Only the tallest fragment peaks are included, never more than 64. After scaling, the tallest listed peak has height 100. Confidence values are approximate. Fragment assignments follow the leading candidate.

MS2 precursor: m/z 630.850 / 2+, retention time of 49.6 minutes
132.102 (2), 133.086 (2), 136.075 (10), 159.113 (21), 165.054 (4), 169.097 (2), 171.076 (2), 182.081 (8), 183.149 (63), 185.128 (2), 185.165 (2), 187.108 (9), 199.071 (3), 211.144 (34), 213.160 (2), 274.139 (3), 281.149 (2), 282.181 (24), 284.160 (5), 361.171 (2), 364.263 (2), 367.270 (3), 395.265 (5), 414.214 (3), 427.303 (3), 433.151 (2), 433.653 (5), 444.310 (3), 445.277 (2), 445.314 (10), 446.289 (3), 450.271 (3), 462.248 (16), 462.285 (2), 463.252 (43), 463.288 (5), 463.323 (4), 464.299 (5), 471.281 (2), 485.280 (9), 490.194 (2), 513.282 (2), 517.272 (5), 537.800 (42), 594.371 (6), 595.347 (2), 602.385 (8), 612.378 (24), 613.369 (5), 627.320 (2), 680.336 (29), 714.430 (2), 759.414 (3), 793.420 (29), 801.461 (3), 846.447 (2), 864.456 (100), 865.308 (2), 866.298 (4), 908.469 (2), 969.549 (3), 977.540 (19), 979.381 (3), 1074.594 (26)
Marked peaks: 274.139 (y3) | 361.171 (y4) | 517.272 (y5) | 680.336 (y6) | 793.420 (y7) | 864.456 (y8) | 977.540 (y9) | 1074.594 (y10) | 537.800 (y10 2+) | 187.108 (b2) | 284.160 (b3) | 846.447 (y8-H2O) | 169.097 (b2-H2O) | 450.271 (b5-H2O) | 969.549 (b9-H2O) | 485.280 (b9-H2O 2+) | 159.113 (a2) | 183.149 (internal-PI-CO) | 185.128 (internal-IA) | 211.144 (internal-PI) | 282.181 (internal-PIA) | 395.265 (internal-PIAI) | 714.430 (internal-PIAIYR) | 136.075 (Imm-Y)
Match: SVPIAIYRSPAS (99%)
Explained intensity: 68% | Cleavages seen: 8 of 11 | Protein match: Neurexin-1-beta (NRXN1, P58400) | Residues: 70-81 | Protein's organism: Homo sapiens | Precursor neutral mass: 1259.685 Da

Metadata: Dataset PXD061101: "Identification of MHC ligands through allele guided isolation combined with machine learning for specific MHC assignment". This one is from Homo sapiens. Experimental condition: strain: LP-1; material: cell line MHC class I immunopeptides; extract: 35% acetonitrile C18 elution. The analysis was done without digesting the sample with a protease. MS/MS on Q Exactive, fragmentation by HCD.